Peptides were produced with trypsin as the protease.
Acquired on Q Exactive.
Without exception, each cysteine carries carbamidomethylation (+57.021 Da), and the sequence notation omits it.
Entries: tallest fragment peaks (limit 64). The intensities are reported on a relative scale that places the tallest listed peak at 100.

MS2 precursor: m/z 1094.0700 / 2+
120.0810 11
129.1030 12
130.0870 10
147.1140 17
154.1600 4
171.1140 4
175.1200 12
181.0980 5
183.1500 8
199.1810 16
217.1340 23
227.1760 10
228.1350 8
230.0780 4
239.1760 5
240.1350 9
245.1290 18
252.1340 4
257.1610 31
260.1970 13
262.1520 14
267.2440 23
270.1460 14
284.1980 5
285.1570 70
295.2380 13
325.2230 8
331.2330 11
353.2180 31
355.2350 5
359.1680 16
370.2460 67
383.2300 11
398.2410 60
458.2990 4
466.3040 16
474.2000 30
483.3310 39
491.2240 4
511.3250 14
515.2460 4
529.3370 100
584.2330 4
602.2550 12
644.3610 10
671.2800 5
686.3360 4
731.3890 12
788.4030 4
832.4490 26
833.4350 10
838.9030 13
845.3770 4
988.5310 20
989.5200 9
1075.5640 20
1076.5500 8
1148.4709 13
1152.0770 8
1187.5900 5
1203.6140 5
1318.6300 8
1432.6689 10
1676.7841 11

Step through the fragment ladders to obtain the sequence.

Neutral mass 2186.125 Da (precursor m/z 1094.0700, 2+).

y ladder, read from the C-terminal end, beginning with water plus a proton (19.018):
y1 147.1140: +128.0962 = K
y2 260.1970: +113.0830 = L/I
y3 331.2330: +71.0360 = A
y5 529.3370: +198.1040 = a gap that may be P + T (this step gives no order)
y6 644.3610: +115.0240 = D
y7 731.3890: +87.0280 = S
y8 832.4490: +101.0600 = T
y? 988.5310: +156.0820 = a gap that may be R, or G + V (this step gives no order)
y? 1075.5640: +87.0330 = S
y? 1203.6140: +128.0500 = Q
y? 1318.6300: +115.0160 = D
y? 1432.6689: +114.0389 = N
y? 1676.7841: +244.1152 = a gap that may be F + P, or L/I + M (this step gives no order)
Subtracting the last y ion from MH+: 510.35 = residues not identified by this step

b ladder, starting at 1.007 for a proton, read from the N-terminus:
b2 227.1760: +226.1687 = a gap consistent with L/I + L/I
b3 284.1980: +57.0220 = G
b? 398.2410: +114.0430 = a gap consistent with N, or G + G
b? 511.3250: +113.0840 = L/I

These singly charged ions give only part of the sequence: {226.1687}G{114.0430}L{244.1152}NDQS{156.0820}TSD{198.1040}ALK. I and L are not distinguished.

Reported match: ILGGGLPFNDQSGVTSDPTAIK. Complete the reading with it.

- IL: calculated 226.168, observed 226.1687
- GG: calculated 114.043, observed 114.0430
- PF: calculated 244.121, observed 244.1152
- GV: calculated 156.090, observed 156.0820
- PT: calculated 198.100, observed 198.1040
Whole peptide: calculated 2186.122 Da, measured 2186.125.

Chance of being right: 99%
Explained peaks:
imm. F 120.0810
y(1)-18 129.1030
y(1)-17 130.0870
y(1) 147.1140
a(2) 199.1810
b(2) 227.1760
int(LGG) 228.1350
int(PTA-18) 252.1340
y(2) 260.1970
int(PTA) 270.1460
b(3) 284.1980
int(LGGG) 285.1570
y(3) 331.2330
a(5) 370.2460
int(PTAI) 383.2300
b(5) 398.2410
int(PFND) 474.2000
a(6) 483.3310
b(6) 511.3250
y(5) 529.3370
int(PFNDQ) 602.2550
y(6) 644.3610
y(7) 731.3890
y(8) 832.4490
y(16)^2+ 838.9030
y(10) 988.5310
y(11) 1075.5640
y(12) 1203.6140
y(13) 1318.6300
y(14) 1432.6689
y(16) 1676.7841